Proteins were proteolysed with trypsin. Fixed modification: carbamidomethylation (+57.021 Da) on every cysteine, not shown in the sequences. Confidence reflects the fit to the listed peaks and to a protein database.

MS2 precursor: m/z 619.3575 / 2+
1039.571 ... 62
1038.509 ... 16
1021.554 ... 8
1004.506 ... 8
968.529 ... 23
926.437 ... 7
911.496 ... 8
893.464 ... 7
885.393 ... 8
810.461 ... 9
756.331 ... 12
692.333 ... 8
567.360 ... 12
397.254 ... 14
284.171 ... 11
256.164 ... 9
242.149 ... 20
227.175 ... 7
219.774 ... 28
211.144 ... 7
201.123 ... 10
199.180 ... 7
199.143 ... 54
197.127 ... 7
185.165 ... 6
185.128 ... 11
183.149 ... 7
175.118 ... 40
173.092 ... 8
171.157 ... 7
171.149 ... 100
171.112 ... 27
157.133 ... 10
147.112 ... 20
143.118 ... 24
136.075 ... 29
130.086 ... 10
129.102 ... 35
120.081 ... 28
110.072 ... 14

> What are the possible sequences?
VVAGTGWGILHK
Assignment confidence: near certain

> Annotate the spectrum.
y1+ +K 147.112
y2+ +H 284.171
y3+ +L 397.254
y5+ +GI 567.360
y7+ +GW 810.461
y9+ +GT 968.529
y10+ +A 1039.571
b2+ +VV 199.143
y1-H2O+ 129.102
y1-NH3+ 130.086
y10-H2O+ 1021.554
a2+ 171.149
internal-VA-CO 143.118
internal-VA 171.112
internal-IL-CO 199.180
internal-IL 227.175
immonium H 110.072

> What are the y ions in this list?
y1, y2, y3, y5, y7, y9 and y10.

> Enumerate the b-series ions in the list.
b2.

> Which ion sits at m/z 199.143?
m/z 199.143 is b2+: the first 2 residues (VV), charge 1+.

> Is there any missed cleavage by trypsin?
Missed sites: 0.